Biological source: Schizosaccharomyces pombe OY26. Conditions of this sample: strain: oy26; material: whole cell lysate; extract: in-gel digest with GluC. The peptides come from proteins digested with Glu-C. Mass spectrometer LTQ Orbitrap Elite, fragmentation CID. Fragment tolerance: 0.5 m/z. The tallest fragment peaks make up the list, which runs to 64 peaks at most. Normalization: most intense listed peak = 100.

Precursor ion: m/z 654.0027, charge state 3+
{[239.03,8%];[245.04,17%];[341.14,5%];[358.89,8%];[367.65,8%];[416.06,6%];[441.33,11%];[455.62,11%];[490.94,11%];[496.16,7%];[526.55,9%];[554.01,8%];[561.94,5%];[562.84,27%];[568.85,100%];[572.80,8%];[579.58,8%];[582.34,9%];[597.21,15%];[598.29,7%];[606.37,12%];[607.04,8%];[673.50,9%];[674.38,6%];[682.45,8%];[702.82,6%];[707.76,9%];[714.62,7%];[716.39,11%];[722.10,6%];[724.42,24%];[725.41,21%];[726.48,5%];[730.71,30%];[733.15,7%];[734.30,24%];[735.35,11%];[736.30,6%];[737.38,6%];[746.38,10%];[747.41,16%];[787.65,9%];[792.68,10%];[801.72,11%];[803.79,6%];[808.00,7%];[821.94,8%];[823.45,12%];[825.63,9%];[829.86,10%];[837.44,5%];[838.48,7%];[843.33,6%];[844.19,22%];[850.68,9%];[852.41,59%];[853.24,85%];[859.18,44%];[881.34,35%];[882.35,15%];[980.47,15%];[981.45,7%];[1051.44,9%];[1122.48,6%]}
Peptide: (ac)-TIPDKQLAAVFHTHGGPE (prob. 99%)
Modifications: acetylation on the N-terminus
Theoretical neutral mass: 1958.9850 Da
Precursor error: +0.6 ppm
Intensity explained: 50%
Taxon: Schizosaccharomyces pombe
Neutral mass: 1958.986 Da
Residues whose order the peaks leave open: K5-L7, A9-V10, P17-E18
Fragment assignments:
- b2-H2O, 239.03
- y2, 245.04
- y4-H2O, 341.14
- y7(2+), 367.65
- y8(2+), 441.33
- b9(2+) or y9(2+), 490.94
- y5, 496.16
- y10(2+), 526.55
- y11(2+), 561.94
- y16(3+), 568.85
- b16(3+), 572.80
- y6, 597.21
- y6 isotope, 598.29
- y17(3+), 606.37
- b12-H2O(2+) or y13-H2O(2+), 673.50
- y13(2+) or b12(2+), 682.45
- b13(2+), 733.15
- y7, 734.30
- y7 isotope, 735.35
- y14(2+), 746.38
- b14(2+), 801.72
- y15(2+), 803.79
- b15(2+), 829.86
- b7, 838.48
- y16(2+), 852.41
- y8, 881.34
- y8 isotope, 882.35
- b9 or y9, 980.47
- y10, 1051.44
- y11, 1122.48